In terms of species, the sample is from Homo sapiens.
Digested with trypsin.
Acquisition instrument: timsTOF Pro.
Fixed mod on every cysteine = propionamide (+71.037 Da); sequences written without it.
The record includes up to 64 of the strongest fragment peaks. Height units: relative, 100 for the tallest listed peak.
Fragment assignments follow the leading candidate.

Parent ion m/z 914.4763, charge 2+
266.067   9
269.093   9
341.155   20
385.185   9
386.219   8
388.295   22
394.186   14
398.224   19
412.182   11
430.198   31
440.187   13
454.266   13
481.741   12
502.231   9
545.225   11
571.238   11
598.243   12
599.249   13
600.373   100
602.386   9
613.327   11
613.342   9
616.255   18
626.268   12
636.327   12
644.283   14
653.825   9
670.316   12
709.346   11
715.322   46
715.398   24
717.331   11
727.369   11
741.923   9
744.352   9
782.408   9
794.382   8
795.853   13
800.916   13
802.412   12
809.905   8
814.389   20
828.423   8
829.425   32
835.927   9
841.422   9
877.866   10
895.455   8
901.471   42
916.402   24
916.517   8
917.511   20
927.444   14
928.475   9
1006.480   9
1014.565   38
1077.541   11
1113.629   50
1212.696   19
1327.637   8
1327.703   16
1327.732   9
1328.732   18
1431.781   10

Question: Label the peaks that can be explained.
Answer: 388.295 y3 +KLK, 600.373 y5 +PD, 715.398 y6 +D, 901.471 y7 +W, 1014.565 y8 +I, 1113.629 y9 +V, 1212.696 y10 +V, 1327.732 y11 +D, 800.916 y14²⁺ +SDA, 829.425 y15²⁺ +G, 430.198 b5, 616.255 b7 +AD, 715.322 b8 +V, 814.389 b9 +V, 841.422 b16²⁺, 412.182 b5-H2O, 598.243 b7-H2O, 454.266 internal-PDKL

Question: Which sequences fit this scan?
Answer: {"AVGSDADVVIWDPDKLK": 0.99}

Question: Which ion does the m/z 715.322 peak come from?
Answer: The signal at m/z 715.322 is annotated b8: the first 8 residues (AVGSDADV), charge 1+.

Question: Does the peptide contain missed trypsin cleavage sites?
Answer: Yes; the enzyme missed 1, after K15.

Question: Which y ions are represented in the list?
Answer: y3, y5, y6, y7, y8, y9, y10, y11, y14 and y15.

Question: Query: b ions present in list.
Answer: b5, b7, b8, b9 and b16.